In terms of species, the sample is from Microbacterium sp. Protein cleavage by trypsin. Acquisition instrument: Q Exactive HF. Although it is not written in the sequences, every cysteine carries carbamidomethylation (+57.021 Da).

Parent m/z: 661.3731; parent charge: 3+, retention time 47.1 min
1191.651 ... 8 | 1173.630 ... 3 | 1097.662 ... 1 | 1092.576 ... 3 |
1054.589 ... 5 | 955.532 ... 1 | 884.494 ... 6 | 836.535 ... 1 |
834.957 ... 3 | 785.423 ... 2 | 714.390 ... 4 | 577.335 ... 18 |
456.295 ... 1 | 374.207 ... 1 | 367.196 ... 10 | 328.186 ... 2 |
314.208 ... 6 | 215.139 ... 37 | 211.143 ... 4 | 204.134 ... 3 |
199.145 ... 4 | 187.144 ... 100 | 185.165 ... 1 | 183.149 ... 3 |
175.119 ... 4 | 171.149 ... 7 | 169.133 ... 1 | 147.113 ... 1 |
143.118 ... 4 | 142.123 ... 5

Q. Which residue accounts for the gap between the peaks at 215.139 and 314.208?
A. The interval measures 99.069 and matches valine (V), residue mass 99.068.

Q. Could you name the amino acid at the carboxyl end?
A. Lysine, symbol K.

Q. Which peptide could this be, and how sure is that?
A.
1. TIVVEVEDRVKHPLYGK (0.99)

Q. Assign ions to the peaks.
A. y1 147.113, int(VV-28) 171.149, int(PL-28) 183.149, a2 187.144, int(VV) 199.145, y2 204.134, int(PL) 211.143, b2 215.139, b3 314.208, int(VVE) 328.186, y3 367.196, int(PLY) 374.207, y5 577.335, y6 714.390, y13(2+) 785.423, y14(2+) 834.957, y15(2+) 884.494, y9 1097.662